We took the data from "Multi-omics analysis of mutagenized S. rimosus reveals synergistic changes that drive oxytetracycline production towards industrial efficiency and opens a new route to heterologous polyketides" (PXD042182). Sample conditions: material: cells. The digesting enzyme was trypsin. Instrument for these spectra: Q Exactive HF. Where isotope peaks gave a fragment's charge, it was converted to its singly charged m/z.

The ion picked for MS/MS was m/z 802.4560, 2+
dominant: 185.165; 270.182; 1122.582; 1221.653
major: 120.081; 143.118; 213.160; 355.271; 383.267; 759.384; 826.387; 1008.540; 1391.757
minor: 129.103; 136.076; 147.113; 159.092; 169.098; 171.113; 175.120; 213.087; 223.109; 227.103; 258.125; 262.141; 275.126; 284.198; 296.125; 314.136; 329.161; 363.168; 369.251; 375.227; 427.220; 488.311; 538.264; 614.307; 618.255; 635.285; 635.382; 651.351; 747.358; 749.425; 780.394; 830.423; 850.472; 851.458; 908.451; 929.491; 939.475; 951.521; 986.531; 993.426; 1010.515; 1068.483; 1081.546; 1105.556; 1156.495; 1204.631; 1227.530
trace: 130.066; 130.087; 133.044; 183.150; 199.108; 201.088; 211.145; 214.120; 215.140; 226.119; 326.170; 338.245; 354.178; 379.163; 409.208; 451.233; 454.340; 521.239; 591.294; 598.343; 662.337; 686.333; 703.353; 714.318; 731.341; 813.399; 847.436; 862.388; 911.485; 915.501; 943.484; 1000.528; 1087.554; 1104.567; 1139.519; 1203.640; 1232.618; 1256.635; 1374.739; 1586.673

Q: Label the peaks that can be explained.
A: {"y1": 147.113, "y2": 262.141, "y3": 375.227, "y4": 488.311, "y5": 635.382, "y6": 749.425, "y7": 850.472, "y8": 951.521, "y9": 1008.540, "y10": 1122.582, "y11": 1221.653, "y13": 1391.757, "b2": 213.160, "b3": 270.182, "b4": 383.267, "y1-H2O": 129.103, "y1-NH3": 130.087, "y10-H2O": 1104.567, "y10-NH3": 1105.556, "y11-H2O": 1203.640, "y11-NH3": 1204.631, "y13-NH3": 1374.739, "a2": 185.165, "a4": 355.271, "int. LG-CO": 143.118, "int. LG": 171.113, "int. VN": 214.120, "int. LGI": 284.198, "int. TNF": 363.168, "immonium F": 120.081}

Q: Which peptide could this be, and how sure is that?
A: VLGIVNGTTNFILDK
Conf.: 99%

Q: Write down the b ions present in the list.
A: b2, b3 and b4.

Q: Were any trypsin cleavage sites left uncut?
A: Missed sites: 0.

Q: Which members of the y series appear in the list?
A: y1, y2, y3, y4, y5, y6, y7, y8, y9, y10, y11 and y13.